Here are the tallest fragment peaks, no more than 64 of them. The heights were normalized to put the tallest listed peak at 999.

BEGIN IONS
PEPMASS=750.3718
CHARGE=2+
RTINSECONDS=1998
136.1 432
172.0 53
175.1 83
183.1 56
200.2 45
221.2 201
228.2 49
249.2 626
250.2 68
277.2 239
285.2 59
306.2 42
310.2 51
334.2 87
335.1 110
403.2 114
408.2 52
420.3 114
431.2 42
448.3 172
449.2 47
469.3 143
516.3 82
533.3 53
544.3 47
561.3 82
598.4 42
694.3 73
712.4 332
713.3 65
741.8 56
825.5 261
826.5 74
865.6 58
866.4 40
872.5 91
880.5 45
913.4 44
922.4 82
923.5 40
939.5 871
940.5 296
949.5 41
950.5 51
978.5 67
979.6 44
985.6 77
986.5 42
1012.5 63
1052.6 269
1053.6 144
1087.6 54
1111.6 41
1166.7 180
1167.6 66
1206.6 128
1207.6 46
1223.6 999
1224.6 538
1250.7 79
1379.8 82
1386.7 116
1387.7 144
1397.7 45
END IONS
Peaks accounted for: y1 (175.1); y3 (469.3); y4 (598.4); y5 (712.4); y6 (825.5); y7 (939.5); y8 (1052.6); y9 (1166.7); y10 (1223.6); y11 (1386.7); b2 (277.2); b3 (334.2); b4 (448.3); b5 (561.3); y5-H2O (694.3); y7-NH3 (922.4); y10-NH3 (1206.6); b4-NH3 (431.2); b5-NH3 (544.3); a2 (249.2); a4 (420.3); a5 (533.3); Y immonium (136.1); b4 iso1 (449.2); y5 iso1 (713.3); y6 iso1 (826.5); y7-NH3 iso1 (923.5); y7 iso1 (940.5); y8 iso1 (1053.6); y9 iso1 (1167.6); y10-NH3 iso1 (1207.6); y10 iso1 (1224.6)
Sequence: IYGNINLNEYMR
Match confidence: 99%
Alternatives: -
Calculated monoisotopic mass: 1498.7238 Da | Intensity explained: 76% | Backbone bonds with an ion: 10 of 11 | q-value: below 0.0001 | Precursor neutral mass: 1498.729 Da | Residues the ladder does not order: Y10-M11

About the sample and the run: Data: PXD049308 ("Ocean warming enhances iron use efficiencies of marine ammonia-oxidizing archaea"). The sample was obtained from Nitrosopumilus maritimus SCM1. Recorded for this sample: strain: SCM1; material: whole cells; medium: trace metal clean medium with 1 mM ammonia. Proteolysis: trypsin. Which instrument? Orbitrap Fusion. MS2 resolution: low (0.5 m/z tolerance).